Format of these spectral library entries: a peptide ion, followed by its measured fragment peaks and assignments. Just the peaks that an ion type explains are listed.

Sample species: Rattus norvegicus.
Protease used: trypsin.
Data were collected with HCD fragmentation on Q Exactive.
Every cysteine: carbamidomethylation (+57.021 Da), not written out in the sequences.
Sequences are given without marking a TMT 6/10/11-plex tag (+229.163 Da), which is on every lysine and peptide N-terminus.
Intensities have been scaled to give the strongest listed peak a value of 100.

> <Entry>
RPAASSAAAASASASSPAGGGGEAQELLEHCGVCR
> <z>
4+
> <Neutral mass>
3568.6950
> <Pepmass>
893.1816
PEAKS
[141.102, 13] [int. PA-CO]
[159.076, 13] [int. AS]
[169.097, 12] [int. PA]
[175.118, 16] [y1+]
[335.149, 13] [y2+]
[435.753, 47] [b7++]
[471.271, 83] [b8++]
[491.241, 23] [y4+]
[506.789, 100] [b9++]
[542.308, 67] [b10++]
[576.819, 62] [b11-H2O++]
[585.825, 51] [b11++]
[612.336, 22] [b12-H2O++]
[621.344, 17] [b12++]
[651.268, 36] [y5+]
[655.853, 56] [b13-H2O++]
[664.859, 32] [b13++]
[691.371, 18] [b14-H2O++]
[734.888, 16] [b15-H2O++]
[788.328, 58] [y6+]
[913.537, 13] [a8+]
[917.369, 49] [y7+]
[941.535, 19] [b8+]
[984.578, 17] [a9+]
[1012.573, 21] [b9+]
[1030.453, 45] [y8+]
[1055.615, 15] [a10+]
[1083.607, 14] [b10+]
[1143.538, 25] [y9+]
[1272.579, 20] [y10+]
[1471.673, 13] [y12+]
$$$$
Reliability: 0.99

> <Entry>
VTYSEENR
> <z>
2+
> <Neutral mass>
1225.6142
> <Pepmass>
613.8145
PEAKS
[102.055, 21] [imm(E)]
[112.087, 16] [imm(R-NH3)]
[136.076, 6] [imm(Y)]
[158.092, 21] [y1-NH3+]
[175.119, 62] [y1+]
[217.082, 7] [int. SE]
[230.170, 100] [intact tag]
[272.135, 33] [y2-NH3+]
[289.162, 81] [y2+]
[301.244, 43] [a1+]
[329.238, 47] [b1+]
[418.204, 23] [y3+]
[430.286, 29] [b2+]
[565.355, 7] [a3+]
[593.349, 27] [b3+]
[604.809, 13] [precursor-H2O++]
[605.302, 13] [precursor-NH3++]
[634.278, 12] [y5+]
[662.371, 11] [b4-H2O+]
[680.381, 29] [b4+]
[781.428, 17] [a5+]
[791.414, 8] [b5-H2O+]
[797.341, 14] [y6+]
[809.424, 46] [b5+]
[898.390, 50] [y7+]
[910.471, 13] [a6+]
[938.466, 33] [b6+]
$$$$
Reliability: 0.99